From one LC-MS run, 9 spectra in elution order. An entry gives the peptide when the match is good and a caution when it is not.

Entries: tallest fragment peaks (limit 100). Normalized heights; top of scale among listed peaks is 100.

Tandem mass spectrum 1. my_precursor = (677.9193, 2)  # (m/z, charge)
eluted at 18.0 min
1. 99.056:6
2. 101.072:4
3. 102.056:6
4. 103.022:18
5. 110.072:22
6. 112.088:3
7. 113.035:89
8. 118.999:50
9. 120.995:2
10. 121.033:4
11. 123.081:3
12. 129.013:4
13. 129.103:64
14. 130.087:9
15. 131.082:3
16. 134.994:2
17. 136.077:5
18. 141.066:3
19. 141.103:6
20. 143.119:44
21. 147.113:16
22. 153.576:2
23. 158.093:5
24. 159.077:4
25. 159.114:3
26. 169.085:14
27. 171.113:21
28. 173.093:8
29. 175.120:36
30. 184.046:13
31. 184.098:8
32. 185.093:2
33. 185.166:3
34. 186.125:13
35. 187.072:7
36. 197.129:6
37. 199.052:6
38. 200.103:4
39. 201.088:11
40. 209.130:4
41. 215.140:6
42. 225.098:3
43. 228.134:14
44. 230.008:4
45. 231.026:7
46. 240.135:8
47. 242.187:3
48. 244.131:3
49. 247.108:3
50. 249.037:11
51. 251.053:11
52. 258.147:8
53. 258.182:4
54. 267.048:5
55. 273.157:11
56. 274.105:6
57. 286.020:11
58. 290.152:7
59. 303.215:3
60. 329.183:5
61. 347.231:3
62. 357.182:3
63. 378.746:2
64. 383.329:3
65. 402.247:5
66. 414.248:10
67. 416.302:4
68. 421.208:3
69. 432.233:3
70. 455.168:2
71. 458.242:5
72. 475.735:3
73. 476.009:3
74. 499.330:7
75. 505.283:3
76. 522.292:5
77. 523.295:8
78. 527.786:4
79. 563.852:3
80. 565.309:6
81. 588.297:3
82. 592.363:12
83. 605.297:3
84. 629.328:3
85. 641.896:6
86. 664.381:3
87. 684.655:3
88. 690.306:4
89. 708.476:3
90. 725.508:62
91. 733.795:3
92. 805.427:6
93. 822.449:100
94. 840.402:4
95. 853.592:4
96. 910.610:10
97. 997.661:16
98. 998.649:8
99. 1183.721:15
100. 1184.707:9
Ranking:
  AVGESGKPVILKR via the M+1 peak - 99%
PTMs: none
Elemental formula: C60H108N18O17
Explained intensity: 29%
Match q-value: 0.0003
Measured neutral mass: 1353.824 Da (M+1 peak)
Peak annotations: imm E = 102.056, imm R-NH3 = 112.088, a2 = 143.119, y1-NH3 = 158.093, b2 = 171.113, y1 = 175.120, b3 = 228.134, int(SGK) = 273.157, int(GES) = 274.105, y2 = 303.215, a4 = 329.183, b4 = 357.182, y3 = 416.302, y9²⁺ = 499.330, y10²⁺ = 563.852, y11²⁺ = 592.363, b7 = 629.328, y12²⁺ = 641.896, y6-NH3 = 708.476, y6 = 725.508, y7 = 853.592, y8 = 910.610, y9 = 997.661, y11 = 1183.721

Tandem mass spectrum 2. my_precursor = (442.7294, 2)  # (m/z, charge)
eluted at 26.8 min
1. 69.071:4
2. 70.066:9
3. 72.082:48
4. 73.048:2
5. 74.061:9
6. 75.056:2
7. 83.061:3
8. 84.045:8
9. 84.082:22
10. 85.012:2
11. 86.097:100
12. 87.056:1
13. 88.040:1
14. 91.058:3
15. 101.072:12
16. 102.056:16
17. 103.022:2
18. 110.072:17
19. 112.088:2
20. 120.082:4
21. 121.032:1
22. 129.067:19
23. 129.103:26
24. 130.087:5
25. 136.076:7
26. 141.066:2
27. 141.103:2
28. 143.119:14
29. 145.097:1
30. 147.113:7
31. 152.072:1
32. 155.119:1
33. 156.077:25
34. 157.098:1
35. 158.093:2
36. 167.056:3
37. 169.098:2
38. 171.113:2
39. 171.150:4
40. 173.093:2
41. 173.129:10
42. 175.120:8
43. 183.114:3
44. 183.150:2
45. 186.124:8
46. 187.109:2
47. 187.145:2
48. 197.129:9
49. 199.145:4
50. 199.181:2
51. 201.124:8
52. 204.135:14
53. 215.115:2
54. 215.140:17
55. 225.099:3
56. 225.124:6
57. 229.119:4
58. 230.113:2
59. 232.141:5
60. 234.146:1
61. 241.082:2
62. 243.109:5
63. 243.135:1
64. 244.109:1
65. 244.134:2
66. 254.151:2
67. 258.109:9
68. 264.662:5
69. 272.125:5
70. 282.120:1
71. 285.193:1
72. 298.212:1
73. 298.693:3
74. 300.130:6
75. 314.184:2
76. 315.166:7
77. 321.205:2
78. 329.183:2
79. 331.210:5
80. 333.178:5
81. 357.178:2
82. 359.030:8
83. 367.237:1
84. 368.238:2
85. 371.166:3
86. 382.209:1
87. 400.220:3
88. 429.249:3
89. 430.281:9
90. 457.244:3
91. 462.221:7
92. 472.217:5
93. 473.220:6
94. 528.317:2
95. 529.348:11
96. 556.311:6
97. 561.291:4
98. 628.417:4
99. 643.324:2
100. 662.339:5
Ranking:
  ELGITAGSH - 85%
PTMs: none
Elemental formula: C37H61N11O14
Explained intensity: 34%
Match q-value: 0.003
Measured neutral mass: 883.444 Da
Peptide ends: one end was not made by the enzyme
Peak annotations: imm T = 74.061, imm E-H2O = 84.045, imm L/I = 86.097, a1 = 102.056, imm H = 110.072, y1 = 156.077, a2 = 215.140, y2-H2O = 225.099, b2-H2O = 225.124, int(TAG) = 230.113, y2 = 243.109, b2 = 243.135, y3-H2O = 282.120, y3 = 300.130, y4 = 371.166, y5 = 472.217

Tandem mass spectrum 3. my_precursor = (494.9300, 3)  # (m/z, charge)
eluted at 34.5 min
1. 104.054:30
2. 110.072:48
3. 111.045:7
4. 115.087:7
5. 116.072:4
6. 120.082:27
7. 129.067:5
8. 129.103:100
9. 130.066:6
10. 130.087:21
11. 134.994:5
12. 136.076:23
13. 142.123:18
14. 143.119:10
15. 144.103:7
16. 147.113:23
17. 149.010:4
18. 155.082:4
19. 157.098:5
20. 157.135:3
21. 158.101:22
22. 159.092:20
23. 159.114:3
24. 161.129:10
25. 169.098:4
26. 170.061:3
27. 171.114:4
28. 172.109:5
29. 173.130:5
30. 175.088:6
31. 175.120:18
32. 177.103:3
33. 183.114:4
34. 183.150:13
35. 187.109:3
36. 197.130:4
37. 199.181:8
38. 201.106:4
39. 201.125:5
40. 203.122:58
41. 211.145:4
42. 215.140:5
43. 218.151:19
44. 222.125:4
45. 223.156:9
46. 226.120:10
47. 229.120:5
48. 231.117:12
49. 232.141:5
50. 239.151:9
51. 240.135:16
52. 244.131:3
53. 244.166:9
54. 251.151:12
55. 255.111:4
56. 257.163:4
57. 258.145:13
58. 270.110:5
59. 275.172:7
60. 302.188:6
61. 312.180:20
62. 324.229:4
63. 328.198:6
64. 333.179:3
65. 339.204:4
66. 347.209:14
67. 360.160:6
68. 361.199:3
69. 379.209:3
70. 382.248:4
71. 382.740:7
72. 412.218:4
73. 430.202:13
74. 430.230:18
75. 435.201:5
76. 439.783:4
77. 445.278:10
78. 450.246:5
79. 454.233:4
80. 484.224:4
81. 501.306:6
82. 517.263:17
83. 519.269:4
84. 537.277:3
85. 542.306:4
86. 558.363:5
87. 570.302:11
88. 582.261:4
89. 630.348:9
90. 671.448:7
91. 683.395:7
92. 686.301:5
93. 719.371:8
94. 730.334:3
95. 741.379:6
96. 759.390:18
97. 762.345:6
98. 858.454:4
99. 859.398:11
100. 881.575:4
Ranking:
  HLQASINKE[Methyl]DWK - 15%
  HLQASINKED[Methyl]WK - 10%
  HLQASINK[Methyl]EDWK - 10%
Measured neutral mass: 1481.768 Da
Peak annotations, taking the likeliest candidate: imm H = 110.072, y1-H2O = 129.103, y1-NH3 = 130.087, y1 = 147.113, imm W = 159.092, a2 = 223.156, b2 = 251.151, b3-H2O = 361.199, b3 = 379.209, y3-H2O = 430.202, b4 = 450.246, y8²⁺ = 517.263, b5-H2O = 519.269, b5 = 537.277, y5 = 719.371

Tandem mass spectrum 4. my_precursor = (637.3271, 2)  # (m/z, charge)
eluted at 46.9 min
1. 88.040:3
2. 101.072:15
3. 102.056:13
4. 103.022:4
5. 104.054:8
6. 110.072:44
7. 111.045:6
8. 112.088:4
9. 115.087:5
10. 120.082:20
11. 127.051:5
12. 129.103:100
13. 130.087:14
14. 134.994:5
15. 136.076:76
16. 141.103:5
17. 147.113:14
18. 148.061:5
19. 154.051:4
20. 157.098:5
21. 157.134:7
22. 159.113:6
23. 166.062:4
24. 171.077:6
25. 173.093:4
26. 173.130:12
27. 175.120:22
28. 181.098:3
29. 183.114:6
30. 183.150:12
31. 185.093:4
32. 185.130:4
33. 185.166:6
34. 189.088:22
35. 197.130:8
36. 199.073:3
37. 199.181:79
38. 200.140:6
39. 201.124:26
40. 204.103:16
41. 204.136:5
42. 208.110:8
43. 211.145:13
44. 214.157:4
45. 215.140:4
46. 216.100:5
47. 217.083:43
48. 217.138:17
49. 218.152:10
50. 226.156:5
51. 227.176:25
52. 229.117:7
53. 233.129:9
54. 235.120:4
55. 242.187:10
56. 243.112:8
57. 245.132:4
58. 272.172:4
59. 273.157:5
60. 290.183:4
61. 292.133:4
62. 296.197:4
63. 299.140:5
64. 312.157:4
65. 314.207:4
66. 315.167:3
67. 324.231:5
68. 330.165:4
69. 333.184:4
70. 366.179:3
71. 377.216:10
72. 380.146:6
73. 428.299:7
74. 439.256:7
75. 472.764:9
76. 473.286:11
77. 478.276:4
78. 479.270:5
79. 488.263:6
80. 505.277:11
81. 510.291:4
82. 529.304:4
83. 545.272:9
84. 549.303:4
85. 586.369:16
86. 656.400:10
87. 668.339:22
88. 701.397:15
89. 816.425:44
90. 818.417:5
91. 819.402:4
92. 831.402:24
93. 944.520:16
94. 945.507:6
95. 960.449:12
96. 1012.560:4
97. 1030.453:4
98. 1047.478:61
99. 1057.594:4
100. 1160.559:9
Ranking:
  ILSEYYQSTR[Methyl] - 40%
Measured neutral mass: 1272.640 Da
Peak annotations: imm Q = 101.072, imm E = 102.056, imm Y = 136.076, a2 = 199.181, b2 = 227.176, y2-H2O = 272.172, y2-NH3 = 273.157, y2 = 290.183, b3-H2O = 296.197, int(LSE-H2O) = 312.157, b3 = 314.207, int(LSE) = 330.165, y3 = 377.216, int(SEY) = 380.146, y4 = 505.277, y5 = 668.339, y6 = 831.402, y7 = 960.449, y8-NH3 = 1030.453, y8 = 1047.478, y9 = 1160.559

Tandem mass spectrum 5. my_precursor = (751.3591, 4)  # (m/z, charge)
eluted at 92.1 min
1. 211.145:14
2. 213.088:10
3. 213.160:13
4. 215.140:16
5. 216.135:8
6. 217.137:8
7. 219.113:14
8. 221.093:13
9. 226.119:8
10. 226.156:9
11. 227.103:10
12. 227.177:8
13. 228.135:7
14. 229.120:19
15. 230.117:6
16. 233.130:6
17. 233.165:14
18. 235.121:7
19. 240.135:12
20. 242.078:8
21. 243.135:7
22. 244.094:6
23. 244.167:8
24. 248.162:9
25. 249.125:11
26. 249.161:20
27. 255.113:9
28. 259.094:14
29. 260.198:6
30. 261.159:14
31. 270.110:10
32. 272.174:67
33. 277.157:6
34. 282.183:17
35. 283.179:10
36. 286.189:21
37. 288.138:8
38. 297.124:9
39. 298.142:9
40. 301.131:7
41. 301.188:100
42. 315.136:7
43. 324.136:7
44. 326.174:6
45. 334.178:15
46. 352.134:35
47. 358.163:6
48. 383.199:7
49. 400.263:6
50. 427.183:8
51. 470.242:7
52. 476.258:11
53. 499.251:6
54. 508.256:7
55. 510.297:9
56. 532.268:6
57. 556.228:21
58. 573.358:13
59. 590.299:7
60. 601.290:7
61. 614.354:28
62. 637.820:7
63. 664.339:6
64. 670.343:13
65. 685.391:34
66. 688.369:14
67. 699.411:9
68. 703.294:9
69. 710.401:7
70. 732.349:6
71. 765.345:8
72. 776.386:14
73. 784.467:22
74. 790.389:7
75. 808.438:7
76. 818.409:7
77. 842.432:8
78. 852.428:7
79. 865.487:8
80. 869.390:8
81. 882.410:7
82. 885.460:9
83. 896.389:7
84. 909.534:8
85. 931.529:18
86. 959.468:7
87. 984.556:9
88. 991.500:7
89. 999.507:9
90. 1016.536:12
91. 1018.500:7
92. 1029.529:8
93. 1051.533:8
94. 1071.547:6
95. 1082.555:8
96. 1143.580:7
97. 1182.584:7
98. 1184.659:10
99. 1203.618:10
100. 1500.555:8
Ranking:
  MGYIYHMEGEHWDWEKPLAEVVPGK via the M+1 peak - 90%
PTMs: none
Elemental formula: C139H197N33O38S2
Explained intensity: 16%
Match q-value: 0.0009
Measured neutral mass: 3001.407 Da (M+1 peak)
Peak annotations: y3-H2O = 283.179, y3 = 301.188, a3 = 324.136, b3 = 352.134, y4 = 400.263, y7 = 699.411, b6 = 765.345, b7 = 896.389, y9 = 909.534

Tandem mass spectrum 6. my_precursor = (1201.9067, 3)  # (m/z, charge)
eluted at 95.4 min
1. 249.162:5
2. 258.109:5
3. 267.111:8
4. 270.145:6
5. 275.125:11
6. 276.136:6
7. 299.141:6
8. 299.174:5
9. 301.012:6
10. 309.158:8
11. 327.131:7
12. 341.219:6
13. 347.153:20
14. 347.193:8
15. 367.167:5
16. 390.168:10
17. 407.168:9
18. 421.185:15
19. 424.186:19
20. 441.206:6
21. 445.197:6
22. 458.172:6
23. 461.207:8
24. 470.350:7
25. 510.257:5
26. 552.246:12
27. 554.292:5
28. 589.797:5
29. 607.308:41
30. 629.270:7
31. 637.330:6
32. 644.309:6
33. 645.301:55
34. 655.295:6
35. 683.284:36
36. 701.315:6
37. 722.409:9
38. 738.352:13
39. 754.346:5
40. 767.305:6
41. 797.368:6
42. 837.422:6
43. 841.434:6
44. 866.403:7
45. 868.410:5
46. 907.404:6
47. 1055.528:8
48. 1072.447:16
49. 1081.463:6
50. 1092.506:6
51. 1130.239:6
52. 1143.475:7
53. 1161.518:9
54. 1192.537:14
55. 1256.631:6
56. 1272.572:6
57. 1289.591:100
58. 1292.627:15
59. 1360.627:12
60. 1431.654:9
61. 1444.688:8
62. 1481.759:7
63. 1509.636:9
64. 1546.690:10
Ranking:
  ITDDLKNYNTILYGAC[Carbamidomethyl]SIDAAPPNDQMPYEAK via the M+2 peak - 35%
  ITDDLKNYN[Deamidated]TILYGAC[Carbamidomethyl]SIDAAPPNDQMPYEAK via the M+1 peak - 30%
  ITDDLKN[Deamidated]YNTILYGAC[Carbamidomethyl]SIDAAPPNDQMPYEAK via the M+1 peak - 25%
Measured neutral mass: 3602.698 Da (M+2 peak)
Peak annotations, taking the likeliest candidate: int(DAA) = 258.109, int(PPN) = 309.158, int(PND) = 327.131, y3 = 347.193, int(PYE) = 390.168, int(PPND) = 424.186, b4 = 445.197, int(PYEA) = 461.207, y4 = 510.257, int(PPNDQ) = 552.246, b10²⁺ = 589.797, y5 = 607.308, b11-H2O²⁺ = 637.330, y11²⁺ = 645.301, int(PPNDQM) = 683.284, y6 = 738.352, y7 = 866.403, y10 = 1192.537, y11-NH3 = 1272.572, y11 = 1289.591, y12 = 1360.627, y13 = 1431.654, y14 = 1546.690

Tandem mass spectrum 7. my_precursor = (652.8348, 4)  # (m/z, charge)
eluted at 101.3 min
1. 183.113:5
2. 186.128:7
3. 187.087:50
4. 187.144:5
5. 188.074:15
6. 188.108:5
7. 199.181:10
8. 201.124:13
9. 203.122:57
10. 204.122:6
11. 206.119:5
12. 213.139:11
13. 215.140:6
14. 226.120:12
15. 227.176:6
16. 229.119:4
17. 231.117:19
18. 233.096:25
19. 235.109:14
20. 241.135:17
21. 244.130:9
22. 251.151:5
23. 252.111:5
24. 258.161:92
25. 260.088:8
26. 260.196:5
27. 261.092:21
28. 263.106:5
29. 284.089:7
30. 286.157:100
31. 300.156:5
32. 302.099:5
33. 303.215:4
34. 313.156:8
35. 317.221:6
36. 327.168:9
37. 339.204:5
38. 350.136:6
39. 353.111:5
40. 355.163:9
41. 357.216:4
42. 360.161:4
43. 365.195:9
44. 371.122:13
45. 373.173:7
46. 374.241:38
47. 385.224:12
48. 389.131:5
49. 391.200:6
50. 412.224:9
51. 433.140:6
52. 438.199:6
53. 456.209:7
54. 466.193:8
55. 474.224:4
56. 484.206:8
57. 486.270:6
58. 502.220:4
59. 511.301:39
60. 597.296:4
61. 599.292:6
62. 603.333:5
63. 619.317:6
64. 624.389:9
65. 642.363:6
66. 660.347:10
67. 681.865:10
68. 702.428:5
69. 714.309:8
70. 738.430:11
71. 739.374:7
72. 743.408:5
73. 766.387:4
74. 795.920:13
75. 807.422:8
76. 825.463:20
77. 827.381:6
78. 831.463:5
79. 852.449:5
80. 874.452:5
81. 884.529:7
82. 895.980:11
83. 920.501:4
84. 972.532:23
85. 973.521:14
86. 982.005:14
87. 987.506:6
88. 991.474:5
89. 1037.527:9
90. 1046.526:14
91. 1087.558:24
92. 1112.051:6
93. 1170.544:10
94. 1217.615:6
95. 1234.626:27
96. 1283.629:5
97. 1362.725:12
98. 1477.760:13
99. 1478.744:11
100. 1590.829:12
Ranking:
  VWVMEGDSILDKFDFSNIHGGLK via the M+1 peak - 99%
PTMs: none
Elemental formula: C119H179N29O35S
Explained intensity: 66%
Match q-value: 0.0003
Measured neutral mass: 2607.310 Da (M+1 peak)
Peak annotations: int(SI-H2O) = 183.113, int(IL-CO) = 199.181, int(SI) = 201.124, int(VM-CO) = 203.122, int(IL) = 227.176, int(LD) = 229.119, int(VM) = 231.117, int(ME-CO) = 233.096, int(FS) = 235.109, int(DK) = 244.130, int(IH) = 251.151, int(HGG) = 252.111, a2 = 258.161, int(GDS) = 260.088, y2 = 260.196, int(ME) = 261.092, int(FD) = 263.106, int(EGD-H2O) = 284.089, b2 = 286.157, int(EGD) = 302.099, y3 = 317.221, int(DFS) = 350.136, y4-NH3 = 357.216, int(VME) = 360.161, int(NIH) = 365.195, int(GDSI) = 373.173, y4 = 374.241, b3 = 385.224, int(EGDS) = 389.131, int(DKF) = 391.200, int(MEGD) = 433.140, y5 = 511.301, y6 = 624.389, y12²⁺ = 681.865, y7 = 738.430, y13²⁺ = 739.374, y14²⁺ = 795.920, y8 = 825.463, y16²⁺ = 895.980, y9 = 972.532, y18²⁺ = 982.005, y19-H2O²⁺ = 1037.527, y19²⁺ = 1046.526, y10 = 1087.558, y20²⁺ = 1112.051, y11 = 1234.626, y12 = 1362.725, y13 = 1477.760, y14 = 1590.829

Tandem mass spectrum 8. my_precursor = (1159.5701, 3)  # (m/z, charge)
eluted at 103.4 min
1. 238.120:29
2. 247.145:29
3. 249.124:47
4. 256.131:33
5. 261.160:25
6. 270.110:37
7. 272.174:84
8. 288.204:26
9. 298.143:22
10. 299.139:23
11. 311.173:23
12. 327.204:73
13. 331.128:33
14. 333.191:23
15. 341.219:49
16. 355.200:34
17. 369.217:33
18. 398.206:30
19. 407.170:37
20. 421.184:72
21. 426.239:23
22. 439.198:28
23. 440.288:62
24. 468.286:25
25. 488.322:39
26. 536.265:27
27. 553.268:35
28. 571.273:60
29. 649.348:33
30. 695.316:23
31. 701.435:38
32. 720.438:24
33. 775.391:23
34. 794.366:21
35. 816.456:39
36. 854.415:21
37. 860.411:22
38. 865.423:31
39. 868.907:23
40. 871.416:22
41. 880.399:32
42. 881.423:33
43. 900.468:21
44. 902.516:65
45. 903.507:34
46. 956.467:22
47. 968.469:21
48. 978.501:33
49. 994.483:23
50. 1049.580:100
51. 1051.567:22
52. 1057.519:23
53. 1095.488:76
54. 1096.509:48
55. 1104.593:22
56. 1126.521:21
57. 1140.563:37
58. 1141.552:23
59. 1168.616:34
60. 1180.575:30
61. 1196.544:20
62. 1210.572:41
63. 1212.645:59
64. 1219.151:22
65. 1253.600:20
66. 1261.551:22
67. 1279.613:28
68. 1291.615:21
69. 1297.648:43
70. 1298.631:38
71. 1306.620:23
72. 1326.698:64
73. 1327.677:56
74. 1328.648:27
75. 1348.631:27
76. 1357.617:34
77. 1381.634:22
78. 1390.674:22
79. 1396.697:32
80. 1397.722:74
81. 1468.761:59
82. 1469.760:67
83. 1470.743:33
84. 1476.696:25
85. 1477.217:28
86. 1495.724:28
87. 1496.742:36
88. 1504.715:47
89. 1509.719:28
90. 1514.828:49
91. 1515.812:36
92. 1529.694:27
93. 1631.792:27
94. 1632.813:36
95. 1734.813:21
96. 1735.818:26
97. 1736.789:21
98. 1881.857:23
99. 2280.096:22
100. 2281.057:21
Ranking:
  VPTGLGPSSVCLSPDGKFCYAANYFSNNVTVIR - 90%
PTMs: none
Elemental formula: C155H238N40O47S2
Explained intensity: 33%
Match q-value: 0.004
Measured neutral mass: 3475.688 Da
Peak annotations: int(PTG-H2O) = 238.120, int(PTG) = 256.131, int(PDG) = 270.110, y2 = 288.204, a4 = 327.204, int(GKF) = 333.191, b4 = 355.200, int(PTGL) = 369.217, int(PDGK) = 398.206, int(PTGLG) = 426.239, a5 = 440.288, b5 = 468.286, y4 = 488.322, y6 = 701.435, y8 = 902.516, y9 = 1049.580, y10 = 1212.645, b25-NH3²⁺ = 1279.613, y23²⁺ = 1291.615, y11 = 1326.698, y12 = 1397.722, y13 = 1468.761, y13 iso1 = 1469.760, y27²⁺ = 1476.696, y31-H2O²⁺ = 1631.792, y15 = 1734.813, y15 iso1 = 1735.818

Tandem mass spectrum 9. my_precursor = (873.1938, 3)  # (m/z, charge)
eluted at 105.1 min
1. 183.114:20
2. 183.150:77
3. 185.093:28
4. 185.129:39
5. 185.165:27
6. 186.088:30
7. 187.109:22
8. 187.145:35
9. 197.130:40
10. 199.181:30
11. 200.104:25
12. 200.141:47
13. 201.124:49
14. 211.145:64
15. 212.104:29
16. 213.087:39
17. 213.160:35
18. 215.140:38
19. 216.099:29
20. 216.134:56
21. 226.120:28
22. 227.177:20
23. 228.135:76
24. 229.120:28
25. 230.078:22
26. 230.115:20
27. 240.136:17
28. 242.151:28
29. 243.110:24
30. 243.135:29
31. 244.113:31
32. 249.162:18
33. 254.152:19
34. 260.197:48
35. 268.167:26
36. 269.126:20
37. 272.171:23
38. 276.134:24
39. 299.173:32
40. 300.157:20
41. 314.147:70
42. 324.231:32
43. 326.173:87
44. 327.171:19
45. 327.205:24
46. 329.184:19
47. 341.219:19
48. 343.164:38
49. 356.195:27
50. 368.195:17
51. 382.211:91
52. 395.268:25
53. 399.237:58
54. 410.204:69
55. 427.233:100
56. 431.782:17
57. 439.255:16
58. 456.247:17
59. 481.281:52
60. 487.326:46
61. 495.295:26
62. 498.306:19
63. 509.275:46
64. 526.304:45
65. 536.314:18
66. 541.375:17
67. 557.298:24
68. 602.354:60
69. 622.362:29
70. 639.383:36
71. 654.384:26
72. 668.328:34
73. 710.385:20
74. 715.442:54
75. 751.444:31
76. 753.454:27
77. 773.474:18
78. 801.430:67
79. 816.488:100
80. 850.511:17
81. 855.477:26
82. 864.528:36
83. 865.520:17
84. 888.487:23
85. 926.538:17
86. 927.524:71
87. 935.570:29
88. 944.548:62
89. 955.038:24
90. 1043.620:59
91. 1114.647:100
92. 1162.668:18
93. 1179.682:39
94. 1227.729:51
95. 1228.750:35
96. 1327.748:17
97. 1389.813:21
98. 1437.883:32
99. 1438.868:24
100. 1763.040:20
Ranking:
  AGANIVLSKPLDPIIAVQTIDNLLK via the M+1 peak - 90%
PTMs: none
Elemental formula: C119H206N30O35
Explained intensity: 48%
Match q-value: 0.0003
Measured neutral mass: 2616.560 Da (M+1 peak)
Peak annotations: y3²⁺ = 187.145, b3 = 200.104, int(GAN) = 243.110, y2 = 260.197, int(ANI) = 299.173, b4 = 314.147, int(PII) = 324.231, int(PLD) = 326.173, int(NIV) = 327.205, int(VQT) = 329.184, int(NLL) = 341.219, int(IDN) = 343.164, int(GANI) = 356.195, int(PIIA) = 395.268, a5 = 399.237, b5-NH3 = 410.204, b5 = 427.233, int(LDPI) = 439.255, int(IDNL) = 456.247, y4 = 487.326, a6 = 498.306, b6-NH3 = 509.275, b6 = 526.304, int(PLDPI) = 536.314, y5 = 602.354, b7-NH3 = 622.362, b7 = 639.383, y6 = 715.442, y7 = 816.488, y8-H2O = 926.538, y8-NH3 = 927.524, y8 = 944.548, y9 = 1043.620, y10 = 1114.647, b12-NH3 = 1162.668, b12 = 1179.682, y11 = 1227.729, b14 = 1389.813, y13 = 1437.883, y16 = 1763.040

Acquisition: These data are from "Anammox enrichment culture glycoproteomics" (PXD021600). Species listed for the study: Candidatus Kuenenia stuttgartensis and Candidatus Brocadia sapporoensis. The protease here was trypsin. Acquisition details: instrument Q Exactive, fragmentation HCD.